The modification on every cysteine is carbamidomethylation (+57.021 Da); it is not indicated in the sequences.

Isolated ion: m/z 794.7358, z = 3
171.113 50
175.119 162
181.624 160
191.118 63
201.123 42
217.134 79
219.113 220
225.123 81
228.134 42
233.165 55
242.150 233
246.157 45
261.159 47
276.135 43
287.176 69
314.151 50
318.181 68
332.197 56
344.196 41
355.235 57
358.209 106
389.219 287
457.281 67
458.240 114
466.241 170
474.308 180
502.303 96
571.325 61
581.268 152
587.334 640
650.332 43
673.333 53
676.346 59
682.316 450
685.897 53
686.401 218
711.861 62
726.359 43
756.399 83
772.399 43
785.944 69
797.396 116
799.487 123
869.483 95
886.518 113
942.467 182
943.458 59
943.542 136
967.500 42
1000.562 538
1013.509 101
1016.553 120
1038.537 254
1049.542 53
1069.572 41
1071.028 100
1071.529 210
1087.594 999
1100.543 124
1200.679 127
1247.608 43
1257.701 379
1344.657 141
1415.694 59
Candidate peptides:
  LQFLQEHAAPFSAFLTDSFGR, 99%
Modifications: none | Formula: C111H160N28O31 | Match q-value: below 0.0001 | Order taken from the database: L1-Q2, Q5-A8, F14-L15, S18-G20
Peak labels: 175.119 -> y1 | 225.123 -> b2-NH3 | 242.150 -> b2 | 389.219 -> b3 | 466.241 -> y4 | 474.308 -> a4 | 502.303 -> b4 | 581.268 -> y5 | 676.346 -> b12-H2O^2 | 682.316 -> y6 | 711.861 -> b13-H2O^2 | 942.467 -> y8 | 967.500 -> b8 | 1013.509 -> y9 | 1038.537 -> b9 | 1071.028 -> y19^2 | 1071.529 -> y19^2 13C | 1100.543 -> y10 | 1247.608 -> y11 | 1344.657 -> y12 | 1415.694 -> y13
Probably mixed in: FALGLSGGSLVPMLAR [z=2] - 219.113 -> b2 | 246.157 -> y2 | 332.197 -> b3 | 587.334 -> y5 | 686.401 -> y6 | 799.487 -> y7 | 886.518 -> y8 | 943.542 -> y9 | 1000.562 -> y10 | 1087.594 -> y11 | 1200.679 -> y12 | 1257.701 -> y13

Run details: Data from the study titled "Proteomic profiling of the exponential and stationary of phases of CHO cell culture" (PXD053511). The sample derives from Cricetulus griseus. Sample details: strain: CHO-K1GS (non-antibody producing); material: cell pellet; medium: CD FortiCHO with 4 mM L-glutamine; treatment: cycloheximide before harvest; dose: 100 µg/ml for 5 min; time: 96 h (exponential phase). The peptides come from proteins digested with trypsin. Tandem mass spectra were obtained on Orbitrap Eclipse by means of HCD fragmentation.